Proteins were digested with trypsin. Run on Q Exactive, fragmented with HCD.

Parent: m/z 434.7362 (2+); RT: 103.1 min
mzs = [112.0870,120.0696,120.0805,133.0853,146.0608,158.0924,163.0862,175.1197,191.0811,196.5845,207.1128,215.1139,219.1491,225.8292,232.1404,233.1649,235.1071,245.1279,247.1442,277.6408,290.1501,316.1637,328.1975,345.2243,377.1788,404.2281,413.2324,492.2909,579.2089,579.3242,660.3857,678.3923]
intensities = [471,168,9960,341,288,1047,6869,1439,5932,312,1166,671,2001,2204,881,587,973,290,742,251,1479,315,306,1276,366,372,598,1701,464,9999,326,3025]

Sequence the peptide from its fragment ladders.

The precursor at m/z 434.7362, charge 2+, has a neutral mass of 867.458 Da.

y ions: C-terminus first, starting mass water plus a proton (19.018):
y1 175.1197: +156.1019 = R
y2 232.1404: +57.0207 = G
y3 345.2243: +113.0839 = L/I
y4 492.2909: +147.0666 = F
y5 579.3242: +87.0333 = S
y6 678.3923: +99.0681 = V
The gap from the last y ion to the whole peptide (MH+) is 190.07, which corresponds to F with the terminal +43.01

b series, N-terminal residue first, counted from a proton (1.007):
b1 191.0811: +190.0738 = F with the terminal +43.01
b2 290.1501: +99.0690 = V
b3 377.1788: +87.0287 = S

Peptide matched to the spectrum: (+43.01)-FVSFLGR, computed mass 867.460 Da. Note that the steps do not separate L from I.

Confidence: high
Ions assigned: 175.12 = y1, 232.14 = y2, 345.22 = y3, 492.29 = y4, 579.32 = y5, 678.39 = y6, 191.08 = b1, 290.15 = b2, 377.18 = b3, 158.09 = y1-17, 215.11 = y2-17, 328.20 = y3-17, 660.39 = y6-18, 163.09 = a1, 207.11 = int. SF-28, 235.11 = int. SF, 112.09 = immonium R-17, 120.08 = immonium F